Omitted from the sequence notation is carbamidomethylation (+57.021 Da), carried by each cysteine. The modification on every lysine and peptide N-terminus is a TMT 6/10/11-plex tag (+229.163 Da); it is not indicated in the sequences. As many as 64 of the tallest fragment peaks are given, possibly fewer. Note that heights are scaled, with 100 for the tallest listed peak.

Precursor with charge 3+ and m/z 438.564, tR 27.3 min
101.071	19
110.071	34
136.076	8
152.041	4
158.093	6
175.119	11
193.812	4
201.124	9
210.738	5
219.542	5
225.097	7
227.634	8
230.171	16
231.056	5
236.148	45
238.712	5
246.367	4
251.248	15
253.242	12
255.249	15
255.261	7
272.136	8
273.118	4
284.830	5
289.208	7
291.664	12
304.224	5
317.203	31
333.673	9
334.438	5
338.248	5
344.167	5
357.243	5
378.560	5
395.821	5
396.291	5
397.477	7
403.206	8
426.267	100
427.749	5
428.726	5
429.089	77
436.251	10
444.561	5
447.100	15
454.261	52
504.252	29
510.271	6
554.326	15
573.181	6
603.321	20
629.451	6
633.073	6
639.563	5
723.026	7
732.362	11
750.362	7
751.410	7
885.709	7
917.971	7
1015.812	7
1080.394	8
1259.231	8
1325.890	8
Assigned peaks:
175.119 → y1 +R
403.206 → y3 +NN
504.252 → y4 +T
603.321 → y5 +V
732.362 → y6 +E
317.203 → b1 +S
454.261 → b2 +H
227.634 → b2^2
291.664 → b3^2 +Q
158.093 → y1-17
272.136 → y2-17
436.251 → b2-18
289.208 → a1
426.267 → a2
554.326 → a3
201.124 → int(VT)
101.071 → Q immonium
110.071 → H immonium
230.171 → tag ion
Best hit: SHQEVTNNR
Confidence: secure
Competing matches: none
Modified residues: only the fixed ones | Molecular formula: C50[13C]4H89N18[15N]O19 | Matched intensity: 50% | Source protein: WASH complex subunit 5 (A0A3Q2DFL5)

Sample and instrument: Organism of origin: Cyprinodon variegatus. Sample conditions: run type: fraction series; material: liver; sex: male; TMT mix: 5 ethinyl estradiol 100 ng/L pools and 5 solvent control (DMSO) pools; time: 7 days exposure. Protease: trypsin. Recorded on LTQ Orbitrap Elite.